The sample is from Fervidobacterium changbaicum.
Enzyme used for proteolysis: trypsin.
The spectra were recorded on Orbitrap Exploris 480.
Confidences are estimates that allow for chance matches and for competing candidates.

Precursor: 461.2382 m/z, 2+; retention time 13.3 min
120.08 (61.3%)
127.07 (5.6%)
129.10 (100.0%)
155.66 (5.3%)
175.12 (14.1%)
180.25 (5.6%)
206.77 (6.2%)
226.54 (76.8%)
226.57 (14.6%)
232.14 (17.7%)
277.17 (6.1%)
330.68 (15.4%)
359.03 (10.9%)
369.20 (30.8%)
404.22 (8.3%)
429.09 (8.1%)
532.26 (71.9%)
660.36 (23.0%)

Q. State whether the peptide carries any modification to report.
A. Negative.

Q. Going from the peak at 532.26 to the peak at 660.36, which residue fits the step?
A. Taking the difference yields 128.10, in agreement with lysine (K), residue mass 128.09.

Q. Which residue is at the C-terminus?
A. Arginine (R).

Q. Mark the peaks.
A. 175.12 = y_1, 232.14 = y_2, 369.20 = y_3, 532.26 = y_4, 660.36 = y_5, 330.68 = y_5^2, 404.22 = y_6^2, 120.08 = immonium F

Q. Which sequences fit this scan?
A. GGFKYHGR
Match confidence: confident

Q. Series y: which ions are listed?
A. y1, y2, y3, y4, y5 and y6.

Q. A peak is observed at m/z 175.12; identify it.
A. The peak at m/z 175.12 belongs to y_1, i.e. the last residue (R), charge 1+.

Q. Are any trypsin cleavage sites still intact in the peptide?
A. Missed after K4; count 1.

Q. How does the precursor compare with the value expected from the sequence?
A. The calculated m/z comes out at 461.2381, for an error of +0.2 ppm.